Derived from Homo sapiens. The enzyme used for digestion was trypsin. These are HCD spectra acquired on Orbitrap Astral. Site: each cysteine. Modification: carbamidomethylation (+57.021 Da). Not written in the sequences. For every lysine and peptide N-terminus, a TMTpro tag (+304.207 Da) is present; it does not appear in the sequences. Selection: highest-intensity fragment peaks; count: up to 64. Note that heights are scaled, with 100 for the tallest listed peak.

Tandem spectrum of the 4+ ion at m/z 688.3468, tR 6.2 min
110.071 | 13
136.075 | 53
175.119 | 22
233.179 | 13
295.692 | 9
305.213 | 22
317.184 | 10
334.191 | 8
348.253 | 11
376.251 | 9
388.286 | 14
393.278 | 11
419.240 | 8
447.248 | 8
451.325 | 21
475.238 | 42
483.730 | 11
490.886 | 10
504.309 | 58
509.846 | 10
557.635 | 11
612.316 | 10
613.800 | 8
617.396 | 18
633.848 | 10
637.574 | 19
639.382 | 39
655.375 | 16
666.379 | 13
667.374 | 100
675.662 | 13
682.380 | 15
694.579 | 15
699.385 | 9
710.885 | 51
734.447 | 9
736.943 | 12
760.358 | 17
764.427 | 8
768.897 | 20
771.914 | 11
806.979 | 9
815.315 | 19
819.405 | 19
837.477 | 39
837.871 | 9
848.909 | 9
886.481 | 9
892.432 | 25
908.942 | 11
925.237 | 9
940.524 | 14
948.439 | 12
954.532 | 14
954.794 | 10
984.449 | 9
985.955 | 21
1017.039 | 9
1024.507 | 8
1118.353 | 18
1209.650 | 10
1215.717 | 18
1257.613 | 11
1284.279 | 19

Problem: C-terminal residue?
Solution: Arginine, written R.

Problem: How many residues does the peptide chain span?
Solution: 18 residues in total.

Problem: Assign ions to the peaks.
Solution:
175.12,y1 +R
475.24,y3 +HY
633.85,y7++
682.38,y8++ +P
710.89,y9++ +G
985.96,y14++
376.25,b1 +A
504.31,b2 +Q
667.37,b3 +Y
837.48,b5 +LG
948.44,y13-H2O++
348.25,a1
639.38,a3
734.45,internal GPFK
110.07,Imm-H
136.08,Imm-Y
305.21,cleaved tag

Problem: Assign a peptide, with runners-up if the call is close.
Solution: {"AQYLGMSCDGPFKPDHYR": "99%"}